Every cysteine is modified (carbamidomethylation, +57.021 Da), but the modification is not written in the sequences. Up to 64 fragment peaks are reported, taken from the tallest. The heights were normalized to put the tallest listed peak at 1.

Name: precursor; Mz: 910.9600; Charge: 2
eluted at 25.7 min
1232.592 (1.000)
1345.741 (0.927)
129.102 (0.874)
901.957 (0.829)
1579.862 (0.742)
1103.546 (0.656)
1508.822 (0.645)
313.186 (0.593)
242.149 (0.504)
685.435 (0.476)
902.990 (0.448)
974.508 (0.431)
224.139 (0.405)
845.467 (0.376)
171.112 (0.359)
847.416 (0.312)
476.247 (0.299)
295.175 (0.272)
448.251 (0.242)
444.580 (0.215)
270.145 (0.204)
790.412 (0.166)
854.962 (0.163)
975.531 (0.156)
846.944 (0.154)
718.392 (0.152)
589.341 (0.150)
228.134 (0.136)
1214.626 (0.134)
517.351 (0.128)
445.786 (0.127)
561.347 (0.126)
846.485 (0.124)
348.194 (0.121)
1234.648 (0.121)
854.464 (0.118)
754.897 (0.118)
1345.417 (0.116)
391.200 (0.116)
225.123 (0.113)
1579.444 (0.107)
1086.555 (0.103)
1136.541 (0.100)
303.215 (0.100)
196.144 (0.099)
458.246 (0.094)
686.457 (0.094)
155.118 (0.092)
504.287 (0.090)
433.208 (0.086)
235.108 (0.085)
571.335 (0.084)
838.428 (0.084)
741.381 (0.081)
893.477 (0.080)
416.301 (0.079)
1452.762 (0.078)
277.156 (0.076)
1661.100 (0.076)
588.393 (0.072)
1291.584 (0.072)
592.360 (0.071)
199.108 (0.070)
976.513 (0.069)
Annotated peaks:
303.215: y2
416.301: y3
517.351: y4
588.393: y5
685.435: y6
845.467: y7
974.508: y8
1103.546: y9
1232.592: y10
242.149: b2
313.186: b3
476.247: b4
589.341: b5
847.416: b7
129.102: y1-H2O
224.139: b2-H2O
225.123: b2-NH3
295.175: b3-H2O
458.246: b4-H2O
901.957: precursor-H2O++
235.108: internal AY
270.145: internal PAT
277.156: internal YL
348.194: internal AYL
Plausible peptides: {"(ac)-AKAYLEEECPATLRK": "99%"}
Elemental formula: C79H129N21O26S
Calculated monoisotopic mass: 1819.9138 Da
Error: -4.6 ppm
Bond coverage: 12 of 14
Taxon: Homo sapiens
Measured neutral mass: 1819.905 Da

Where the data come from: Taxon: Homo sapiens. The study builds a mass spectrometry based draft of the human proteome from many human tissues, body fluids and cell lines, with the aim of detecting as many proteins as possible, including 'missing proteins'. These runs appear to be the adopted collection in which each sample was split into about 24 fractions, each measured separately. Proteolysis was carried out with trypsin. Fragmentation technique: HCD.